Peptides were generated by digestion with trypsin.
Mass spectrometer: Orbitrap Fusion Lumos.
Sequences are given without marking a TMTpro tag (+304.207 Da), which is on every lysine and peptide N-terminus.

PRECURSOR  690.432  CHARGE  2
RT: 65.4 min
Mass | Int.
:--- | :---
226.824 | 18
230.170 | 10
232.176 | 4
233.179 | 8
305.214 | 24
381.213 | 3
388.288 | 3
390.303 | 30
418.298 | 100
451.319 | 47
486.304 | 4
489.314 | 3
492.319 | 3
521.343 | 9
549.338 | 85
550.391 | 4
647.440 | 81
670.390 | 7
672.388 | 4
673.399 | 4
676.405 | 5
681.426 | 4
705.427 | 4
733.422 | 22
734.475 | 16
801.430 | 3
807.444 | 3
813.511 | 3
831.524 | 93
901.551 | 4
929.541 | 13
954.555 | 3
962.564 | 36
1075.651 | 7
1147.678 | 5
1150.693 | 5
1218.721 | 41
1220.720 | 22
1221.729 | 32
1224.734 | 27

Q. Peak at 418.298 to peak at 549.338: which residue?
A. The spacing of 131.040 matches methionine (M), whose residue mass is 131.040.

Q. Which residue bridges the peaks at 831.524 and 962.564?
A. Difference 131.040, in line with methionine (M) (residue mass 131.040).

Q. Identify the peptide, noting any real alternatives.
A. LMPSPVK (prob. 99%)

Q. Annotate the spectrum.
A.
* 451.319 = y1
* 550.391 = y2
* 647.440 = y3
* 734.475 = y4
* 831.524 = y5
* 962.564 = y6
* 418.298 = b1
* 549.338 = b2
* 733.422 = b4
* 929.541 = b6
* 813.511 = y5-H2O
* 390.303 = a1
* 521.343 = a2
* 705.427 = a4
* 901.551 = a6
* 681.426 = precursor-H2O++
* 381.213 = internal PSPV
* 305.214 = whole tag

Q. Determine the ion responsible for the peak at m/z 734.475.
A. Peak at m/z 734.475, assigned y4: the last 4 residues (SPVK), charge 1+.

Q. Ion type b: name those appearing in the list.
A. b1, b2, b4 and b6.

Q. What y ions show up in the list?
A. y1, y2, y3, y4, y5 and y6.